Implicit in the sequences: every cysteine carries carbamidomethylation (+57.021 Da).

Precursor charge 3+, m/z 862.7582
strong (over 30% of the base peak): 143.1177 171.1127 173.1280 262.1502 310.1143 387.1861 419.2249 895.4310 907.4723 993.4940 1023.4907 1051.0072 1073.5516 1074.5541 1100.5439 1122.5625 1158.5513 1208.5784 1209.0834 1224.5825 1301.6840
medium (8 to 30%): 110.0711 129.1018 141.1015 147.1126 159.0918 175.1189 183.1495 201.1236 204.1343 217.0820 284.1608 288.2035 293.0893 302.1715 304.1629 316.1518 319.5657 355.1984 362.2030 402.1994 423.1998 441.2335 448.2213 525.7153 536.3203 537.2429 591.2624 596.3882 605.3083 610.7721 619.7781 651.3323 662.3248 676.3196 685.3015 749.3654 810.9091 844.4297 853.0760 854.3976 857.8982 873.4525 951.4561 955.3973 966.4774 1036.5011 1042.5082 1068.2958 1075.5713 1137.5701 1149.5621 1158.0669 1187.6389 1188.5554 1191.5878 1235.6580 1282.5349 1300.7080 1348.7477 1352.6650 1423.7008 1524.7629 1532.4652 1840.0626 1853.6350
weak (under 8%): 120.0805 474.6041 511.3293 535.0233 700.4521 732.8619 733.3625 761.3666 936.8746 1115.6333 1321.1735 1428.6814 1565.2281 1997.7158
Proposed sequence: AVTDVN(deam)GDGRHDLLVGAPLYMESR, probability 0.99
Modifications: deamidation on N6; Molecular formula: C110H176N32O38S; Mass error: -0.6 ppm; Share of listed intensity explained: 49%; Bond coverage: 15 of 23; From protein: Integrin alpha-IIb (ITGA2B, P08514); Species: Homo sapiens; Observed mass: 2585.253 Da; Order taken from the database: A1-V2, G7-D8, G9-D12, P18-L19, Y20-E22
Peak assignments: 110.0711 is imm H, 143.1177 is a2, 171.1127 is b2, 173.1280 is VT-CO internal, 175.1189 is y1, 201.1236 is VT internal, 217.0820 is TD internal, 262.1502 is y2, 316.1518 is VTD internal, 387.1861 is b4, 448.2213 is y7 2+, 610.7721 is b12-H2O 2+, 619.7781 is b12 2+, 676.3196 is b13 2+, 685.3015 is y5, 732.8619 is b14 2+, 733.3625 is b14 2+ isotope, 810.9091 is b16 2+, 895.4310 is y7, 907.4723 is y16 2+, 966.4774 is y8, 993.4940 is y18 2+, 1023.4907 is y9, 1042.5082 is y19-NH3 2+, 1051.0072 is y19 2+, 1100.5439 is y20 2+, 1122.5625 is y10, 1149.5621 is y21-NH3 2+, 1158.0669 is y21 2+, 1208.5784 is y22 2+, 1209.0834 is y22 2+ isotope, 1235.6580 is y11, 1348.7477 is y12

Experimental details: Species sampled: Homo sapiens. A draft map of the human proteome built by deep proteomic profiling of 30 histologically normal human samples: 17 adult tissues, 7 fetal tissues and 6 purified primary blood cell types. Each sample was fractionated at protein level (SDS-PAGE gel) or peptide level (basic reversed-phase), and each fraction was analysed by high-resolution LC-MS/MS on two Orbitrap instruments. Precursor fragmentation: HCD.